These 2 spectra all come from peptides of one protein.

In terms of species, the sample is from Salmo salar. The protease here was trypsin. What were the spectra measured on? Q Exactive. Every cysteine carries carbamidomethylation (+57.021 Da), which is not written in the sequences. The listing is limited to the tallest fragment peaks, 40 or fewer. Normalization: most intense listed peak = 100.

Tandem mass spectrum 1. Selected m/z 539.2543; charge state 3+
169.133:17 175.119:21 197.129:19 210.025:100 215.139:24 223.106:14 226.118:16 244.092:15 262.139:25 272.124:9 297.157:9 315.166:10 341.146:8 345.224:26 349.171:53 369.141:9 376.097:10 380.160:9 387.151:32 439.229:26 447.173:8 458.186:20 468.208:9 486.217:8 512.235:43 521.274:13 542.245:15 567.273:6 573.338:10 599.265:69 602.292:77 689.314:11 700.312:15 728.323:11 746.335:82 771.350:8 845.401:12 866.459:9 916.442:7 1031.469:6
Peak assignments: 262.139 [y2+ +DK], 349.171 [y3+ +S], 512.235 [y4+ +Y], 599.265 [y5+ +S], 746.335 [y6+ +F], 845.401 [y7+ +V], 916.442 [y8+ +A], 1031.469 [y9+ +D], 486.217 [b5+], 700.312 [b7+ +VD], 771.350 [b8+ +A], 728.323 [y6-H2O+], 468.208 [b5-H2O+], 567.273 [b6-H2O+], 215.139 [a2+], 244.092 [internal AN[Deamidated]G], 272.124 [internal N[Deamidated]GV], 387.151 [internal N[Deamidated]GVD]
Putative IDs:
#1 ELAN[Deamidated]GVDAVFSYSDK, probability 90%

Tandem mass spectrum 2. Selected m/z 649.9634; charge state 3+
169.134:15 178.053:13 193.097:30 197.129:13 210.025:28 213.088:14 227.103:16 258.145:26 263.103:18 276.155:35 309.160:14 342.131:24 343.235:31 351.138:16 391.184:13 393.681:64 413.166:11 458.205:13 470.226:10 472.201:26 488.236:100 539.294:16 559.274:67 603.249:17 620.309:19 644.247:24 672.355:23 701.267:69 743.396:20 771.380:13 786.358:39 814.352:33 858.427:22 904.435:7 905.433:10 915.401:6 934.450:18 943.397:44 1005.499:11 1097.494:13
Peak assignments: 276.155 [y2+ +EK], 391.184 [y3+ +D], 488.236 [y4+ +P], 559.274 [y5+ +A], 672.355 [y6+ +I], 743.396 [y7+ +A], 858.427 [y8+ +D], 1005.499 [y9+ +F], 213.088 [b2+ +PD], 644.247 [b5+ +RCD], 701.267 [b6+ +G], 351.138 [b6++], 814.352 [b7+ +I], 943.397 [b8+ +E], 472.201 [b8++], 603.249 [b10++ +FD], 258.145 [y2-H2O+], 470.226 [y4-H2O+], 342.131 [b6-H2O++], 786.358 [a7+], 915.401 [a8+], 263.103 [internal FD], 413.166 [internal APDE]
Putative IDs:
#1 PDRCDGIEFDAIAPDEK, probability 99%

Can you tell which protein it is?
Hemopexin (hpxb, A0A1S3MVQ2).

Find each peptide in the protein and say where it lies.
PDRCDGIEFDAIAPDEK (45-61), ELANGVDAVFSYSDK (297-311).

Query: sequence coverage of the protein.
Out of 440 residues, 32; that is 7%.